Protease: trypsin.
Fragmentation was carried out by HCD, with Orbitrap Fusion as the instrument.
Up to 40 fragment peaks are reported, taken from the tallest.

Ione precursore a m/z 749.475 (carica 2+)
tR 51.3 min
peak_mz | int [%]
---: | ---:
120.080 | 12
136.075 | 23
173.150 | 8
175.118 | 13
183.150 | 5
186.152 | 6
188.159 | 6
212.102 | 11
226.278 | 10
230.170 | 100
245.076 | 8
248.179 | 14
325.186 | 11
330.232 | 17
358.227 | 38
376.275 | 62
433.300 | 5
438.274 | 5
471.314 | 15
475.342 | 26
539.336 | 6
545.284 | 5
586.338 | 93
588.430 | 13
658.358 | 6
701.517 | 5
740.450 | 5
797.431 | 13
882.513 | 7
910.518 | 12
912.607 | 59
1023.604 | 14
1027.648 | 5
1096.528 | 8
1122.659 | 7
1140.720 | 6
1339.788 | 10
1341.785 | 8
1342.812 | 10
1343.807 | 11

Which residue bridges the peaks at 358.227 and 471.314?
Subtraction gives 113.087, which matches the residue mass of leucine or isoleucine (L/I) (113.084).

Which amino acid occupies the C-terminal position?
That is lysine (K).

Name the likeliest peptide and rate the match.
(tmt)-QLDPNLLVK(tmt)
How sure: 0.99

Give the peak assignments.
230.170 -> intact tag, 586.338 -> b3, 376.275 -> y1, 912.607 -> y6, 358.227 -> b1, 475.342 -> y2, 330.232 -> a1, 471.314 -> b2, 1023.604 -> b7, 797.431 -> b5, 588.430 -> y3, 910.518 -> b6, 325.186 -> internal-PNL, 212.102 -> internal-PN, 1122.659 -> b8, 1140.720 -> y8, 701.517 -> y4, 1027.648 -> y7

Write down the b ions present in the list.
b1, b2, b3, b5, b6, b7 and b8.

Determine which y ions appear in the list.
y1, y2, y3, y4, y6, y7 and y8.